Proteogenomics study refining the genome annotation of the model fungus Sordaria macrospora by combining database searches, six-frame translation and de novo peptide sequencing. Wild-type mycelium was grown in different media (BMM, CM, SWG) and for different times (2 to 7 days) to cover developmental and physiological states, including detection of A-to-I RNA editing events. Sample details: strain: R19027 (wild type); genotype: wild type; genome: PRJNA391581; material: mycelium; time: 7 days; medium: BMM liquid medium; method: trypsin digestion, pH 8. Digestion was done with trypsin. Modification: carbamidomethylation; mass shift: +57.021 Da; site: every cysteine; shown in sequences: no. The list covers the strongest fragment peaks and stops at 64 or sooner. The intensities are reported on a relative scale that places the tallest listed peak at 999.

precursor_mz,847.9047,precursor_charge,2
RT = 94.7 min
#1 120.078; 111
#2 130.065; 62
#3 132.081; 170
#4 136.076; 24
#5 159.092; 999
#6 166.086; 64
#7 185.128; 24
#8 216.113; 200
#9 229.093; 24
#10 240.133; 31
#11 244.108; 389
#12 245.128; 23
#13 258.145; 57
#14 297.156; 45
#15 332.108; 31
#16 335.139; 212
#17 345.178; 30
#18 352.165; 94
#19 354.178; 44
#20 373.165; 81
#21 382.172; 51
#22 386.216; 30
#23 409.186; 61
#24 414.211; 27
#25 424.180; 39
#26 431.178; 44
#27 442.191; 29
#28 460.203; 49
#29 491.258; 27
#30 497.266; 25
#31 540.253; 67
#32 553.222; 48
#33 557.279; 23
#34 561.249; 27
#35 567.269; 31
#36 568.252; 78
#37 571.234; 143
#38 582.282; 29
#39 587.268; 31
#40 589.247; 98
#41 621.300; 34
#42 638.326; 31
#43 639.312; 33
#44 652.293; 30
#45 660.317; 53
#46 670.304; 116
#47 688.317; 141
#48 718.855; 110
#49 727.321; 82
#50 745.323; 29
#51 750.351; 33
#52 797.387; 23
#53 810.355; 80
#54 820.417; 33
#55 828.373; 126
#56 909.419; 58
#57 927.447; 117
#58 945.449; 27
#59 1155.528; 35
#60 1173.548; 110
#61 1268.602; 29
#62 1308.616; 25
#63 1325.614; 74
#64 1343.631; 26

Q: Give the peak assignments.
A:
166.086 → y1 +F
352.165 → y2 +W
409.186 → y3 +G
750.351 → y7
258.145 → b3 +TGV
345.178 → b4 +S
460.203 → b5 +D
589.247 → b6 +E
688.317 → b7 +V
745.323 → b8 +G
945.449 → b10 +TV
1173.548 → b13 +GNG
1343.631 → b15 +LG
240.133 → b3-H2O
442.191 → b5-H2O
571.234 → b6-H2O
670.304 → b7-H2O
727.321 → b8-H2O
828.373 → b9-H2O
927.447 → b10-H2O
1155.528 → b13-H2O
1268.602 → b14-H2O
1325.614 → b15-H2O
561.249 → a6
660.317 → a7
216.113 → internal GW-CO
229.093 → internal GNG
244.108 → internal GW
332.108 → internal SDE
414.211 → internal GLGW
431.178 → internal VSDE
120.078 → Imm-F
159.092 → Imm-W

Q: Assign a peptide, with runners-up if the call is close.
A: {"TGVSDEVGTVGNGLGWF": "99%"}

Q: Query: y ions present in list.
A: y1, y2, y3 and y7.

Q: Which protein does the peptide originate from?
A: Glycosyl transferase family 1 domain-containing protein (SMACR_05699, A0A8S8ZNX9), residues 803 to 819.